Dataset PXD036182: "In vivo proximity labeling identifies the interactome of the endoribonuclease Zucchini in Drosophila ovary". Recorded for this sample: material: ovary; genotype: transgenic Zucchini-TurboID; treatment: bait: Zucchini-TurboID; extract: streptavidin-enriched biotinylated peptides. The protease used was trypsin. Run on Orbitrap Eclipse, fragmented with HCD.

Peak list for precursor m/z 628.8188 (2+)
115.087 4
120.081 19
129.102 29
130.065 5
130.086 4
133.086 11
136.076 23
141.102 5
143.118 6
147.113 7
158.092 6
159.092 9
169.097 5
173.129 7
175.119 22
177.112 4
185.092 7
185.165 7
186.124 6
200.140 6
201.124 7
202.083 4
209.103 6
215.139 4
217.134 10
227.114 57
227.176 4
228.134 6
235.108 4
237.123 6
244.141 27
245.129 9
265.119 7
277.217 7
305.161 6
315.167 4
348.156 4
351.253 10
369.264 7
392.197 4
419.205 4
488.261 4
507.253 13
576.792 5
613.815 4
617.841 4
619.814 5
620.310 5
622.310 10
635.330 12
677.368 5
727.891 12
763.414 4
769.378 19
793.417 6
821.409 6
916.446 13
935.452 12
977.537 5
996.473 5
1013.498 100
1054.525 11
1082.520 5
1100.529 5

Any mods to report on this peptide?
Nope.

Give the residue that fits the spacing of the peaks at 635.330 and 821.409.
With a residue mass of 186.079, tryptophan (W) matches the gap of 186.079.

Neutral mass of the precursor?
A neutral mass of 1255.623 Da follows from (m/z − 1.00728) × 2.

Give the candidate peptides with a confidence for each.
SRPFFWNFR
Confidence in the match: 99%

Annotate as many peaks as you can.
120.081: imm. F
158.092: y1-NH3
159.092: imm. W
175.119: y1
217.134: int. PF-CO
227.114: b2-NH3
244.141: b2
245.129: int. PF
305.161: y2-NH3
392.197: int. PFF
419.205: y3-NH3
488.261: b4
507.253: y7++
576.792: y8-NH3++
619.814: prec-H2O++
620.310: prec-NH3++
622.310: y4
635.330: b5
769.378: y5
793.417: a6
821.409: b6
916.446: y6
935.452: b7
996.473: y7-NH3
1013.498: y7
1054.525: a8
1082.520: b8